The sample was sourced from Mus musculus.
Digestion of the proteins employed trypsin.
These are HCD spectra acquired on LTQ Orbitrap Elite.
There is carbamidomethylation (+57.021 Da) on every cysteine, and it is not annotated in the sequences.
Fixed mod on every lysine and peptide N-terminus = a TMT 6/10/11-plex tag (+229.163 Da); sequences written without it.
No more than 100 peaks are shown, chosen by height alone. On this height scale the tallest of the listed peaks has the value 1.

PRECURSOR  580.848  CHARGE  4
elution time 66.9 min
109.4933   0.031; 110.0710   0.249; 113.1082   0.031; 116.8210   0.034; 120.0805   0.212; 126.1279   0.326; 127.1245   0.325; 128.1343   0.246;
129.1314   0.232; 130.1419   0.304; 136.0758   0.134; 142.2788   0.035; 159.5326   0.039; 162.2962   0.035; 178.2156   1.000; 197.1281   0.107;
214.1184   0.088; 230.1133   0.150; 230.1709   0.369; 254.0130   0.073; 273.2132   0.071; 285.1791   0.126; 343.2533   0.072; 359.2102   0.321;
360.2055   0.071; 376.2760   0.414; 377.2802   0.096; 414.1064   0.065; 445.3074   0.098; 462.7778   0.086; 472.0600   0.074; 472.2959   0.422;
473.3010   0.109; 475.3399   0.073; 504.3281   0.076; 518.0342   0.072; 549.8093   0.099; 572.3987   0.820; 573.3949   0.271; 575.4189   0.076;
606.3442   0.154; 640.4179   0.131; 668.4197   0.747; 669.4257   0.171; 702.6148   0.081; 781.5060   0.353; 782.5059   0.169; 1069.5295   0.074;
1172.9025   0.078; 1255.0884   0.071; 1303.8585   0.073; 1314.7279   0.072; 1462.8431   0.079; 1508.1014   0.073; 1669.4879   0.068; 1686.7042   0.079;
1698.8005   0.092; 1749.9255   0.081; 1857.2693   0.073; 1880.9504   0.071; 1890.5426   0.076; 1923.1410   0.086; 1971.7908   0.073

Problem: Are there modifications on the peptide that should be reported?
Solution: No, none.

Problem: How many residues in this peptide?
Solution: 17 residues in total.

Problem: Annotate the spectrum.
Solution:
376.2760: y1
475.3399: y2
572.3987: y3
462.7778: y6++
549.8093: y8++
606.3442: y9++
359.2102: b1
472.2959: b2
668.4197: b4
781.5060: b5
197.1281: internal-PV
230.1133: internal-TQ
110.0710: imm. H
230.1709: tag ion
126.1279: reporter ion
127.1245: reporter ion
128.1343: reporter ion
129.1314: reporter ion
130.1419: reporter ion
377.2802: y1 isotope
473.3010: b2 isotope
669.4257: b4 isotope
782.5059: b5 isotope

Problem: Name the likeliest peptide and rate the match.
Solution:
1. EIPVLVTQISSTNHPVK (0.99)

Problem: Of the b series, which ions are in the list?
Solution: b1, b2, b4 and b5.